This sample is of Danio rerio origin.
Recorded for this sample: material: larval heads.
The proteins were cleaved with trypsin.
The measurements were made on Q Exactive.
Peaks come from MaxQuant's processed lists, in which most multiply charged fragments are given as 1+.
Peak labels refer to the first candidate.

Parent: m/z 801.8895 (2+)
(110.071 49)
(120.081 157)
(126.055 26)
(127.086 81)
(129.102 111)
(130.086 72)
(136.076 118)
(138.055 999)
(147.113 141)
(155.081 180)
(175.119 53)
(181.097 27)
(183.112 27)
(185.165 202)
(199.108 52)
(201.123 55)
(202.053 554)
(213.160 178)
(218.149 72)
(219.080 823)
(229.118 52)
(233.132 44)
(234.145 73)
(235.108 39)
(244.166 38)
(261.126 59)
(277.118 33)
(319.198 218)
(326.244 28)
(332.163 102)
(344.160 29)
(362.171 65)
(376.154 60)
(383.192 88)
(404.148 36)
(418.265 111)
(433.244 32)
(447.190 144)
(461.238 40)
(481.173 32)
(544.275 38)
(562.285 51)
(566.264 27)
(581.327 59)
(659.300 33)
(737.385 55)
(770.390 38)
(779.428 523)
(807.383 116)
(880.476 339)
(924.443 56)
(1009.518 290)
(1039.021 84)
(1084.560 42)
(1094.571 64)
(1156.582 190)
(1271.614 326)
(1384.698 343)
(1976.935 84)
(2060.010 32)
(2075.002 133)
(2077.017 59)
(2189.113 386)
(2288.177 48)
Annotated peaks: y1+ 147.113, y2+ 218.149, y3+ 319.198, y4+ 418.265, y5+ 581.327, y7+ 779.428, y8+ 880.476, y9+ 1009.518, y10+ 1156.582, y11+ 1271.614, y12+ 1384.698, b2+ 219.080, b3+ 332.163, b4+ 447.190, y1-H2O+ 129.102, y1-NH3+ 130.086, y2-NH3+ 201.123, b2-CH4SO+ 155.081, b4-CH4SO+ 383.192, b6-CH4SO+ 659.300, internal TP-H2O 181.097, internal TP 199.108, internal LD 229.118, internal M[Oxidation]L-CO 233.132, internal M[Oxidation]L 261.126, internal FE 277.118, internal PTY-H2O 344.160, internal PTY 362.171, internal M[Oxidation]LD 376.154, internal PTYV 461.238, internal PTYVT 562.285, imm. F 120.081, imm. Y 136.076
Shortlist: {"AM[Oxidation]LDFETPTYVTAK": "99%"}
Modifications: oxidation on M2
Monoisotopic mass: 1601.7647 Da
Mass error: -0.2 ppm
Bond coverage: 11 of 13
From protein: Nebulin isoform X1 (neb, A0AC58GGB3)
Position in protein: 5669-5682
Precursor neutral mass: 1601.764 Da
Residues the ladder does not order: A1-M2, P8-T9